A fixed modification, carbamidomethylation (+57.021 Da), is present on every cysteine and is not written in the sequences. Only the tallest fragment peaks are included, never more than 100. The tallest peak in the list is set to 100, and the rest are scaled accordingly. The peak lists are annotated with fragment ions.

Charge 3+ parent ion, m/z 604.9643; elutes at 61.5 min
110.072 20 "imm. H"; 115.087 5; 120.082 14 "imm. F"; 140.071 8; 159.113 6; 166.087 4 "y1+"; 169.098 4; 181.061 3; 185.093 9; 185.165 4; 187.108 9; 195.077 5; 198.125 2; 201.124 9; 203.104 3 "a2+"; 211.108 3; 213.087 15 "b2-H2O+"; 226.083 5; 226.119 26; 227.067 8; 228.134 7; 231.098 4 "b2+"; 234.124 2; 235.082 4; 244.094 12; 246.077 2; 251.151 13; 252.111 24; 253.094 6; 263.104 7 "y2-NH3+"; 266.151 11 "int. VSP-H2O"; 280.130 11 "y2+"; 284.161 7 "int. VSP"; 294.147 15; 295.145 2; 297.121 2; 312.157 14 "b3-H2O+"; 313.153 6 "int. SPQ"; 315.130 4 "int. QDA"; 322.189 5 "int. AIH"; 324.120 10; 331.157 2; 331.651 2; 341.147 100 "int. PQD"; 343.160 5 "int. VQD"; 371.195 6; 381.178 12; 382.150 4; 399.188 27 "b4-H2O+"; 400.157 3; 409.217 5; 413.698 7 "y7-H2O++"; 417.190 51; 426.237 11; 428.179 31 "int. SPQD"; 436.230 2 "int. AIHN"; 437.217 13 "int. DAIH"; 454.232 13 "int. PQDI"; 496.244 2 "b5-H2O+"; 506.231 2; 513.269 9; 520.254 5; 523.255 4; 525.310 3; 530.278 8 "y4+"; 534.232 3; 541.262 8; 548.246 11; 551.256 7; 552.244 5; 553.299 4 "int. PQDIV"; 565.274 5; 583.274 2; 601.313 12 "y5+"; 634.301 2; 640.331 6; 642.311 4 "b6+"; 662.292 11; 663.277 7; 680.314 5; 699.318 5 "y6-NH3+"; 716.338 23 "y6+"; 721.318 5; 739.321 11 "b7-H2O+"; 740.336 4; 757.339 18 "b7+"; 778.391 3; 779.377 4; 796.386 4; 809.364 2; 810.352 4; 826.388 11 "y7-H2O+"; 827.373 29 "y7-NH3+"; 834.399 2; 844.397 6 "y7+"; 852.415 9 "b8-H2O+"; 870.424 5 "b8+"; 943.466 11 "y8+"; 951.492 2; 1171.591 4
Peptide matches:
  ETVSPQDIVQDAIHNF - 0.99
Modified residues: none
Calculated monoisotopic mass: 1811.8690 Da
Matched intensity: 53%
Cleavages seen: 10 of 15
Source protein: Transmembrane protein 184A (TMEM184A, Q6ZMB5)
Location: 352-367
Measured neutral mass: 1811.871 Da
Residues the ladder does not order: E1-T2, V3-Q6, I13-H14

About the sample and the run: The sample was obtained from Homo sapiens. Acquired with HCD fragmentation.